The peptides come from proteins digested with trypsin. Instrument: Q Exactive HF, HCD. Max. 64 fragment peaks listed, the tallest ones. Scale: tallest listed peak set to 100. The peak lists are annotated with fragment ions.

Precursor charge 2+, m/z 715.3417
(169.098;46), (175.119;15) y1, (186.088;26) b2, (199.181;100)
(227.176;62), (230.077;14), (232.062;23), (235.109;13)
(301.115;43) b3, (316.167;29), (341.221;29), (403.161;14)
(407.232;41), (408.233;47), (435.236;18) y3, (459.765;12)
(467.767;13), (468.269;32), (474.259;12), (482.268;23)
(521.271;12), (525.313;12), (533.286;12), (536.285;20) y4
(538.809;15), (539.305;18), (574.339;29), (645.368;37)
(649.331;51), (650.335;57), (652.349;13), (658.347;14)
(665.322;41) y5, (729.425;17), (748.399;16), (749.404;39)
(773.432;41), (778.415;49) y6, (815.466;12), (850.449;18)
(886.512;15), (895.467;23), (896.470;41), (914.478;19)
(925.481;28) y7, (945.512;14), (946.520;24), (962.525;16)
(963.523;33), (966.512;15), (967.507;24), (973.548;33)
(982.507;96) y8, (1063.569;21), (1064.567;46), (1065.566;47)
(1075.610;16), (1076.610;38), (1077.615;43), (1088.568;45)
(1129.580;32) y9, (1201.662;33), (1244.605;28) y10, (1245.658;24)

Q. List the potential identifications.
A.
1. ANDFGFLETPYR	99%
Probable second peptide in the scan: LLLDSLQAGASLAR [z=2] - b2 227.176, y7 645.368, y8 773.432, y9 886.512, y10 973.548, y11 1088.568, y12 1201.662